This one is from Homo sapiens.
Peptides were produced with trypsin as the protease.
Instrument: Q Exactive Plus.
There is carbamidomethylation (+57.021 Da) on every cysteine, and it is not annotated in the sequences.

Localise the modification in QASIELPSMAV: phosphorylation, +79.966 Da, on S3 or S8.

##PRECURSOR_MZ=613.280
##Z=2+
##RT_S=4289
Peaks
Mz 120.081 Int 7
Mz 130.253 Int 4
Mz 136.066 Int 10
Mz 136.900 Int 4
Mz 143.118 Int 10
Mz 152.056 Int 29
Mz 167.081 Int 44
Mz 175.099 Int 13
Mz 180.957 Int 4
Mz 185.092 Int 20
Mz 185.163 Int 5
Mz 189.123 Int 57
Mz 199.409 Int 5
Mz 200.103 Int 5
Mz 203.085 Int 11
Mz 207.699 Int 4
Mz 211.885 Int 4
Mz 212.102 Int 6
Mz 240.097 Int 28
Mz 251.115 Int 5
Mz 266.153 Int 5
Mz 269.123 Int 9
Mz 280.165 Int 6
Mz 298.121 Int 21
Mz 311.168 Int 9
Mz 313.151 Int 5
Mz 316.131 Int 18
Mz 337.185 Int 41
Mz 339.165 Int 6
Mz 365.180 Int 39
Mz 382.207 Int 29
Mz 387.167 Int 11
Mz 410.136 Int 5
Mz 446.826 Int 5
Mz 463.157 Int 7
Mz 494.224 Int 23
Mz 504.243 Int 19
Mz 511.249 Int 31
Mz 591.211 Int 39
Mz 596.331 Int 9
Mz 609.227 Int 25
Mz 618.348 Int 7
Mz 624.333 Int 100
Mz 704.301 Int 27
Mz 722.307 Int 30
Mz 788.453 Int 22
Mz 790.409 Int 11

The peptide is QAS(ph)IELPSMAV, with the modification on S3. The ion evidence from y5 at 504.243, b5 at 609.227 and b6 at 722.307 matches a modified S3 and not a modification on S8.

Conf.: 0.99
Explained peaks: 624.33 = b6-H3PO4, 189.12 = y2, 167.08 = internal PS-H2O, 591.21 = b5-H2O, 511.25 = b5-H3PO4, 722.31 = b6, 382.21 = b4-H3PO4, 704.30 = b6-H2O, 609.23 = b5, 298.12 = internal PSM-H2O, 185.09 = internal PS, 504.24 = y5, 316.13 = internal PSM, 203.09 = internal MA, 387.17 = internal PSMA, 269.12 = b3-H3PO4, 463.16 = b4-NH3, 200.10 = b2